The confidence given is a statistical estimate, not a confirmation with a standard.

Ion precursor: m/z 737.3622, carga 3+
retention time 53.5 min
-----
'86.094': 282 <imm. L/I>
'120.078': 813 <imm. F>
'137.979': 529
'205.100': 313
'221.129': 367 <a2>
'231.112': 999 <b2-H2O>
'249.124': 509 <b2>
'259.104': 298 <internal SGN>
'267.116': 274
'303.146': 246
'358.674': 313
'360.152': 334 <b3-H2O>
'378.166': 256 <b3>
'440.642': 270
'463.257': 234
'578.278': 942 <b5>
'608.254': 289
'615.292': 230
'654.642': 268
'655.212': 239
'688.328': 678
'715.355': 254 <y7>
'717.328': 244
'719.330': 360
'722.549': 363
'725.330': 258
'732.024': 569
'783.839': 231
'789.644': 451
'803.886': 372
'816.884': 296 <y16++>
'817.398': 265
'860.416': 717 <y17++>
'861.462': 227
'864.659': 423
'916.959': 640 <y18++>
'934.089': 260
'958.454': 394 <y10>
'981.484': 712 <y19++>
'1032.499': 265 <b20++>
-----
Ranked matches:
* FTELSGNDIFKGDAPPSSAEK | high
Mods: none
Molecular formula: C97H148N24O35
Theoretical neutral mass: 2209.0539 Da
Mass error: +4.9 ppm
Backbone bonds with an ion: 7 of 20
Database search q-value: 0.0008
Protein match: DUF4057 domain-containing protein (L484_021568, W9S3B2)
Residues: 233-253
Stretches of unproven order: F1-T2, G6-K11, G12-A14, P15-E20

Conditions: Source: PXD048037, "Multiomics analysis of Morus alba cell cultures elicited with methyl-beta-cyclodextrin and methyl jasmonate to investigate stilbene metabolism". Origin (species): Morus alba. Conditions of this sample: material: suspension culture cells; extract: total protein, phenol extraction, tryptic digest. Peptides were produced with trypsin as the protease. Run on 6550 iFunnel Q-TOF LC/MS, fragmented with CID.